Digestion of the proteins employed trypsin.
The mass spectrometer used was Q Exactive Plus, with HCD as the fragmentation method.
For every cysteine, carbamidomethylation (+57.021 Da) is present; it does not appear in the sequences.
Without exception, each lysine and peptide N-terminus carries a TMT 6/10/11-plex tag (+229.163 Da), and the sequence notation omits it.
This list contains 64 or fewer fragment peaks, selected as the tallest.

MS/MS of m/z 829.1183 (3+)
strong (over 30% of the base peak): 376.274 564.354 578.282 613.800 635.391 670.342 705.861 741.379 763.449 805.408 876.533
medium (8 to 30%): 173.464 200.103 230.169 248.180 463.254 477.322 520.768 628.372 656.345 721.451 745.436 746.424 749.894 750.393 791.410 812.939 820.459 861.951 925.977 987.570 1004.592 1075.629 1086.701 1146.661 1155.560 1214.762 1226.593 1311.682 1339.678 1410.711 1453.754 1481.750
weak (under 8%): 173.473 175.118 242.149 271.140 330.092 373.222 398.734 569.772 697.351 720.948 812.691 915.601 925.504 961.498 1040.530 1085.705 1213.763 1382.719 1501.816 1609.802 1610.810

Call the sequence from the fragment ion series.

The precursor ion at m/z 829.1183 carries charge 3+, so its neutral mass is 2484.333 Da.

Starting from water plus a proton (19.018), the y series reads from the C-terminus:
y1 376.274: +357.256 = K(+229.16)
y2 477.322: +101.048 = T
y3 564.354: +87.032 = S
y4 635.391: +71.037 = A
y5 763.449: +128.058 = Q
y6 876.533: +113.084 = L/I
y7 1004.592: +128.059 = Q
y8 1075.629: +71.037 = A
y9 1146.661: +71.032 = A
Delta mass, final y ion to intact peptide (MH+): 1338.68 = an unassigned stretch

b-ion ladder, read starting at the N-terminus, from a single proton (1.007):
b? 628.372: +627.365 = an unassigned stretch
b? 925.504: +297.132 = an unassigned stretch
b? 1040.530: +115.026 = D
b? 1155.560: +115.030 = D
b? 1226.593: +71.033 = A
b? 1339.678: +113.085 = L/I
b? 1410.711: +71.033 = A
b? 1481.750: +71.039 = A
b? 1609.802: +128.052 = Q

Combined: [627.365][297.132]DDALAAQLQASTK. These steps give only the mass of each gap. Any L could be I.

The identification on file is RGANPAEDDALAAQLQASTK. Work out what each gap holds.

627.365: (tmt)-RGAN, 627.366 by calculation
297.132: PAE, 297.132 by calculation
Whole peptide: calculated 2484.334 Da, measured 2484.333.

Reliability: confident, 99%
Explained peaks: int(AQ) at 200.103, whole tag at 230.169, int(QL) at 242.149, int(AAQ) at 271.140, y5-H2O++ at 373.222, y1 at 376.274, b6++ at 398.734, b7++ at 463.254, y2 at 477.322, b8++ at 520.768, y3 at 564.354, b9-NH3++ at 569.772, b9++ at 578.282, b10++ at 613.800, b4 at 628.372, y4 at 635.391, b11++ at 670.342, b12-NH3++ at 697.351, b12++ at 705.861, b13++ at 741.379, y5-H2O at 745.436, y5-NH3 at 746.424, y5 at 763.449, b14++ at 805.408, b15++ at 861.951, y6 at 876.533, b7 at 925.504, b16++ at 925.977, b17++ at 961.498, y7-NH3 at 987.570, y7 at 1004.592, b8 at 1040.530, y8 at 1075.629, y9 at 1146.661, b9 at 1155.560, b10 at 1226.593, a11 at 1311.682, b11 at 1339.678, a12 at 1382.719, b12 at 1410.711, a13 at 1453.754, b13 at 1481.750, b14 at 1609.802, b14 M+1 at 1610.810